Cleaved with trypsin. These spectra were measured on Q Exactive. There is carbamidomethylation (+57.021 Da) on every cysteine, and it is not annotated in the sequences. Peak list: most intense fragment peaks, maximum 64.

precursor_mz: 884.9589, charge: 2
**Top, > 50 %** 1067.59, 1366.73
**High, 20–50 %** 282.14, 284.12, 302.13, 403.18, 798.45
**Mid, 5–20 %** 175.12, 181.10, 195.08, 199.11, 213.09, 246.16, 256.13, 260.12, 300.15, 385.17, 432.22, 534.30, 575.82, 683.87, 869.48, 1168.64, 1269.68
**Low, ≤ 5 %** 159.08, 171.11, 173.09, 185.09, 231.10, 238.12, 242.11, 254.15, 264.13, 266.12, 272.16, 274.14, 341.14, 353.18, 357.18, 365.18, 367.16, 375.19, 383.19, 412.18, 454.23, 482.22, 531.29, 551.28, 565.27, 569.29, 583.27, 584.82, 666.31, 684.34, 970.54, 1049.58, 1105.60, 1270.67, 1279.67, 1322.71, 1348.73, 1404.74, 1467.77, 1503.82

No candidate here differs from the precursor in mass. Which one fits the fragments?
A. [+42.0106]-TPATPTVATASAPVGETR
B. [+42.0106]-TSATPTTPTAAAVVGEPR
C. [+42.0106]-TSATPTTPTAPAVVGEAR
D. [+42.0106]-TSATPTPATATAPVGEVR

C fits best. The counts of b and y ions that match are 1 for A, 15 for B, 18 for C and 10 for D.

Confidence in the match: very strong, 99%
Explained peaks:
- 1067.59: y11
- 1366.73: y14
- 798.45: y8
- 302.13: b3
- 282.14: int(TPT-H2O)
- 403.18: b4
- 284.12: b3-H2O
- 1168.64: y12
- 213.09: b2-H2O
- 575.82: y12-H2O^2
- 246.16: y2
- 260.12: int(SAT)
- 181.10: int(TP-H2O)
- 869.48: y9
- 300.15: int(TPT)
- 683.87: y14^2
- 534.30: y11^2
- 1269.68: y13
- 385.17: b4-H2O
- 432.22: y4
- 175.12: y1
- 199.11: int(TP)
- 531.29: y5
- 357.18: int(SATP)
- 1348.73: y14-H2O
- 970.54: y10
- 171.11: int(AV)
- 375.19: a4
- 584.82: y12^2
- 173.09: int(AT)
- 231.10: b2
- 159.08: int(SA)
- 583.27: b6-H2O
- 1049.58: y11-H2O
- 274.14: a3
- 1467.77: y15
- 482.22: b5-H2O
- 242.11: int(SAT-H2O)
- 569.29: int(PTTPTA)